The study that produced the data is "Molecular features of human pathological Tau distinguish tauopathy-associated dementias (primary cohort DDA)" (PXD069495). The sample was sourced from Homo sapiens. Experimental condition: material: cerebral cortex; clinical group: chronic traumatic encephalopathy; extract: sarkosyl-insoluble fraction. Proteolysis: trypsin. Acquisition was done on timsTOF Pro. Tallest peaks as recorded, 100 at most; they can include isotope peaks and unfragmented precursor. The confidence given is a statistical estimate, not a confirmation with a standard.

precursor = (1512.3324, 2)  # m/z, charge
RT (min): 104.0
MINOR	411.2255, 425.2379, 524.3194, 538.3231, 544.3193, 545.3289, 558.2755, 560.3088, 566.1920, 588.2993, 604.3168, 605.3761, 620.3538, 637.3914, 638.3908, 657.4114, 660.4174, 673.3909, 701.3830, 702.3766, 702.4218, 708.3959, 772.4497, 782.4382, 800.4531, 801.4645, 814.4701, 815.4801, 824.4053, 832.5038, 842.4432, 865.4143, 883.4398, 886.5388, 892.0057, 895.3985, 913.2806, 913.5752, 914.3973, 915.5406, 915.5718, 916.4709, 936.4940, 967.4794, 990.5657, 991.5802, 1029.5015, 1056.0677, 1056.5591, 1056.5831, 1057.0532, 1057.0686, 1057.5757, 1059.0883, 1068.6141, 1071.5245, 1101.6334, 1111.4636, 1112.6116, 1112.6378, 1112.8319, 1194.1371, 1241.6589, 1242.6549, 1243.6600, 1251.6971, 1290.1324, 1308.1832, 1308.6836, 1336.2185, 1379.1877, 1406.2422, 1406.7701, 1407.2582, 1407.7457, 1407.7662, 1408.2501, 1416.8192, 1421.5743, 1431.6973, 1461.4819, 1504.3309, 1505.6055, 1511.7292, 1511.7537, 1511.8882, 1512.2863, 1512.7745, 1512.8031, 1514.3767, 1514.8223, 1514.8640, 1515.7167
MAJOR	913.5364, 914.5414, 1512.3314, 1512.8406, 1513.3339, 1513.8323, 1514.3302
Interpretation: IVPVDIYIPGC(+71.04)PPTAEALLYGILQLQR - 0.90
Mods: propionamide on C11 | Formula: C141H227N33O38S | Precursor error: -2.1 ppm | Source protein: NADH dehydrogenase [ubiquinone] iron-sulfur protein 7, mitochondrial (NDUFS7, O75251) | Precursor neutral mass: 3022.650 Da | Residues the ladder does not order: I1-V2, P3-V4, D5-I6, P9-C11, P12-A15, E16-L19, Y20-L23, Q24-R27
Ions assigned:
411.2255,int. VPVD
425.2379,int. PVDI
544.3193,y4
588.2993,int. PVDIY
637.3914,b6
638.3908,b6 isotope
701.3830,int. PVDIYI
782.4382,b7-H2O
800.4531,b7
892.0057,y16^2+
913.5364,b8
914.5414,b8 isotope
915.5406,b8 2nd isotope
990.5657,y8
1056.0677,y19^2+
1112.6116,y20^2+
1194.1371,y21^2+
1241.6589,b11
1242.6549,b11 isotope
1243.6600,b11 2nd isotope
1308.1832,y23^2+
1308.6836,y23^2+ isotope
1406.2422,y25^2+
1416.8192,y12
1512.3314,precursor^2+
1512.8406,precursor^2+ isotope
1513.3339,precursor^2+ 2nd isotope
1513.8323,precursor^2+ 3rd isotope